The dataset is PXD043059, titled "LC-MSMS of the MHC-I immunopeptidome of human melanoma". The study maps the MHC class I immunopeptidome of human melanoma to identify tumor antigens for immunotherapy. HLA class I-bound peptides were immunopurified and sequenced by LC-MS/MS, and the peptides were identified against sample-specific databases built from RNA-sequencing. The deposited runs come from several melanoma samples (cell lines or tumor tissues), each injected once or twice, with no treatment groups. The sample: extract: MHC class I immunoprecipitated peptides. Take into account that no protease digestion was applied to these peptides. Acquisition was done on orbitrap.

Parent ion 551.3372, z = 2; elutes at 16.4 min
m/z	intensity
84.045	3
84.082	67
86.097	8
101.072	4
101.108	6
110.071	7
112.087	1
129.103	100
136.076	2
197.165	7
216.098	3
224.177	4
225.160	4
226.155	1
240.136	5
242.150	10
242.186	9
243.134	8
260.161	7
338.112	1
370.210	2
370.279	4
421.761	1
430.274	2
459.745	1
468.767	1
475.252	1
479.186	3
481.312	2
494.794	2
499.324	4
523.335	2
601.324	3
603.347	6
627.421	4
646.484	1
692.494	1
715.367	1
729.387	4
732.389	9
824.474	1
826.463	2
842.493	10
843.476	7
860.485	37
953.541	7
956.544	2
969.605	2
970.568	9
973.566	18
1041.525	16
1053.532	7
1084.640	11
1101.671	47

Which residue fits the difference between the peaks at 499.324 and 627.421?
Taking the difference yields 128.097, in agreement with lysine (K), residue mass 128.095.

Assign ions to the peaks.
260.161: y2
475.252: y4
603.347: y5
732.389: y6
860.485: y7
973.566: y8
242.186: b2
370.279: b3
499.324: b4
627.421: b5
421.761: b7^2+
970.568: b8
242.150: y2-H2O
243.134: y2-NH3
370.210: y3-H2O
715.367: y6-NH3
956.544: y8-NH3
224.177: b2-H2O
225.160: b2-NH3
481.312: b4-H2O
953.541: b8-NH3
101.108: a1
1101.671: precursor
84.045: immonium E-H2O
84.082: immonium K-NH3
86.097: immonium L/I
101.072: immonium Q

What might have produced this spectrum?
KLKEKSQQL
Certainty: high, 99%

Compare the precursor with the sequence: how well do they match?
The error is +4.1 ppm relative to the theoretical m/z of 551.3350.

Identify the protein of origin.
Centromere-associated protein E (CENPE, Q02224), residues 1128 to 1136.

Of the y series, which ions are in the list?
y2, y4, y5, y6, y7 and y8.

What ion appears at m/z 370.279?
The ion at m/z 370.279 is b3, corresponding to the first 3 residues (KLK), charge 1+.